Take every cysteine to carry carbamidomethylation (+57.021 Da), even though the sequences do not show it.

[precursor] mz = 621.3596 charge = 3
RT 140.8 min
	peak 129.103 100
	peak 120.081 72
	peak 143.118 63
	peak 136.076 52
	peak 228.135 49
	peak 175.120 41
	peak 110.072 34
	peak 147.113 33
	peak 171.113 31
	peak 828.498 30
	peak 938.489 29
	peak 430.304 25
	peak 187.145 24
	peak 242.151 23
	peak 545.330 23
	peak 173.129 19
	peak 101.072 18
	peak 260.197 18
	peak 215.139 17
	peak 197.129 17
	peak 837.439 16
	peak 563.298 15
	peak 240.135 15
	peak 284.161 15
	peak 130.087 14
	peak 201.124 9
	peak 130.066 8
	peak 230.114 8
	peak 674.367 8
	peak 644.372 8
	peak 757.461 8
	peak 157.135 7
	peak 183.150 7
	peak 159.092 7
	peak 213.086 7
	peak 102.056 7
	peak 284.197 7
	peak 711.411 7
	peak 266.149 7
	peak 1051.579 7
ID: VAGLLTQKLTYEN(deam)GLLK [99%]
Modifications: deamidation on N13; Elemental formula: C85H144N20O26; Precursor mass error: +0.5 ppm; Intensity explained: 65%; Backbone bonds with an ion: 11 of 16; Source protein: Cation-independent mannose-6-phosphate receptor (IGF2R, P11717); Location: 1294-1310; Organism: Homo sapiens
Marked peaks: 129.103 (y1-H2O), 143.118 (a2), 136.076 (imm(Y)), 228.135 (b3), 147.113 (y1), 171.113 (b2), 938.489 (y8), 430.304 (y4), 187.145 (y3++), 242.151 (internal AGL), 545.330 (y5), 101.072 (imm(Q)), 260.197 (y2), 215.139 (internal LT), 197.129 (internal LT-H2O), 837.439 (y7), 130.087 (y1-NH3), 230.114 (internal TQ), 674.367 (y6), 102.056 (imm(E)), 284.197 (internal GLL), 1051.579 (y9)

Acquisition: Taxon: Homo sapiens. Recorded for this sample: material: primary fibroblasts; treatment: interleukin 1-beta; extract: cytoplasmic fraction; method: Q Exactive, data-dependent, label-free. The proteins underwent trypsin digestion. Fragmentation method: HCD.